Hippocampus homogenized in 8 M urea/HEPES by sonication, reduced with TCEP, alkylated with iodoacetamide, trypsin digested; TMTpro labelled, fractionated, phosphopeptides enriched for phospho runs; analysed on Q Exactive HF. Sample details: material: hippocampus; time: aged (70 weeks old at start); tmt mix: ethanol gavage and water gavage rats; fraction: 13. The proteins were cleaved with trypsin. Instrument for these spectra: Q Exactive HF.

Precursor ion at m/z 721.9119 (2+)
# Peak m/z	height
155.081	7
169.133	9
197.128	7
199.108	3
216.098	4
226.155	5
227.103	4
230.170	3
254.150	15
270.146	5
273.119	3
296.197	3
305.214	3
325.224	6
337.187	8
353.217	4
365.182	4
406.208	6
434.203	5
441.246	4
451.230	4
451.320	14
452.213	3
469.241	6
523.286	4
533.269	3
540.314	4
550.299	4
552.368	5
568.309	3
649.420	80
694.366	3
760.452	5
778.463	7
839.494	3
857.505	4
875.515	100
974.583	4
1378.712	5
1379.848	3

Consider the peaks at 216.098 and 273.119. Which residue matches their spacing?
A difference of 57.021 is observed; it matches glycine (G), residue mass 57.021.

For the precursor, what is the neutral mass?
The m/z less the proton mass (1.00728), all multiplied by 2, is 1441.809 Da.

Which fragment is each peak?
y1 451.320; y2 552.368; y3 649.420; y4 778.463; y5 875.515; y6 974.583; b2 216.098; b3 273.119; b5 469.241; b6 568.309; y4-18 760.452; y5-18 857.505; b5-18 451.230; b5-17 452.213; b6-18 550.299; a5 441.246; a6 540.314; int GP 155.081; int PV-28 169.133; int PV 197.128; int PT 199.108; int PE 227.103; int GPV 254.150; int PVV 296.197; int GPVV 353.217; intact tag 305.214

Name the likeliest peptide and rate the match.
{"SQGPVVPEPTK(tmtpro)": 0.99}